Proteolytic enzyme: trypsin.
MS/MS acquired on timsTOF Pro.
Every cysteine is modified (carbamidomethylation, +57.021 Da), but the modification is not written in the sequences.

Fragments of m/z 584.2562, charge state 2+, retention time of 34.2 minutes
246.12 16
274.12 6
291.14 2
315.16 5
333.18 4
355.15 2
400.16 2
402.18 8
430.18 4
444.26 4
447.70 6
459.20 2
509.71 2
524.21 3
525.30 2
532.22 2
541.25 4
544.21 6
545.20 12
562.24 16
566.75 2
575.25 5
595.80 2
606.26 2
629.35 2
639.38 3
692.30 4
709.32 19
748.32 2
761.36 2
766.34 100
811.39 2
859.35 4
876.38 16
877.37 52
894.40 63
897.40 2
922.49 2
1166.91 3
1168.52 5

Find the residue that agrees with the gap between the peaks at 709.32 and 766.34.
The spacing comes out at 57.02. That corresponds to glycine (G), residue mass 57.02.

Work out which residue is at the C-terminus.
K = lysine.

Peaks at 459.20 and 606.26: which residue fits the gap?
With a residue mass of 147.07, phenylalanine (F) matches the gap of 147.06.

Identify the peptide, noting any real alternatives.
1. SWQGFNDEGK - near certain

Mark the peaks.
  333.18 y3
  562.24 y5
  709.32 y6
  766.34 y7
  894.40 y8
  447.70 y8++
  274.12 b2
  402.18 b3
  459.20 b4
  606.26 b5
  315.16 y3-H2O
  692.30 y6-NH3
  748.32 y7-H2O
  876.38 y8-H2O
  877.37 y8-NH3
  532.22 y9-NH3++
  246.12 a2
  575.25 precursor-H2O++

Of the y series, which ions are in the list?
y3, y5, y6, y7 and y8.

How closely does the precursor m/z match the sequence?
Compared with the calculated m/z (584.2569), the error amounts to -1.2 ppm.

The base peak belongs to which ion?
m/z 766.34 is y7: the last 7 residues (GFNDEGK), charge 1+.